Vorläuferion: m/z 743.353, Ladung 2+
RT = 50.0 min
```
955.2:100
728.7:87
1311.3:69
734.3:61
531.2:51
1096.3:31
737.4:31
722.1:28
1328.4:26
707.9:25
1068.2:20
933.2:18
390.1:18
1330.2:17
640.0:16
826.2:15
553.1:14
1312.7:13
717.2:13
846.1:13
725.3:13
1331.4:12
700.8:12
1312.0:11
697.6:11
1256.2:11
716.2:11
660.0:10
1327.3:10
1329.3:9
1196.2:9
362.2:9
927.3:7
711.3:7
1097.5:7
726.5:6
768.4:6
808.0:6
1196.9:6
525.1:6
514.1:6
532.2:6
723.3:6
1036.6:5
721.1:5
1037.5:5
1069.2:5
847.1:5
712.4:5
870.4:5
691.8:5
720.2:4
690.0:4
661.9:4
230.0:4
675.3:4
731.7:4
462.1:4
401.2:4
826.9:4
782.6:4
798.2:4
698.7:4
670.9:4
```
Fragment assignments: 362.2 [a1]; 390.1 [b1]; 514.1 [y4-NH3]; 525.1 [a2]; 531.2 [y4]; 532.2 [y4 isotope]; 553.1 [b2]; 640.0 [b3]; 660.0 [y5]; 734.3 [prec-H2O++]; 798.2 [a4]; 826.2 [b4]; 846.1 [y6]; 847.1 [y6 isotope]; 927.3 [a5]; 933.2 [y7]; 955.2 [b5]; 1068.2 [b6]; 1069.2 [b6 isotope]; 1096.3 [y8]; 1196.2 [b7]; 1311.3 [b8]
Possible sequences: {"(+229.16)-C(+57.02)YSWELQDR": "99%"}
Intensity explained: 51%; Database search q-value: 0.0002; Taxon: Mus musculus

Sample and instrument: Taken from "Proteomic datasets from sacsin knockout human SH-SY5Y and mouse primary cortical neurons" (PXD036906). The material is from Mus musculus. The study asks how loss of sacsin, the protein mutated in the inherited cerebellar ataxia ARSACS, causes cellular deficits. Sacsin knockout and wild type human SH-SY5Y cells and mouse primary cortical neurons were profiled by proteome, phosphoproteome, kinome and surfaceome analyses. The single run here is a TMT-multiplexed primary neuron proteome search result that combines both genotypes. The digesting enzyme was trypsin. Acquired with CID fragmentation. Fragment m/z values are accurate only to about 0.5.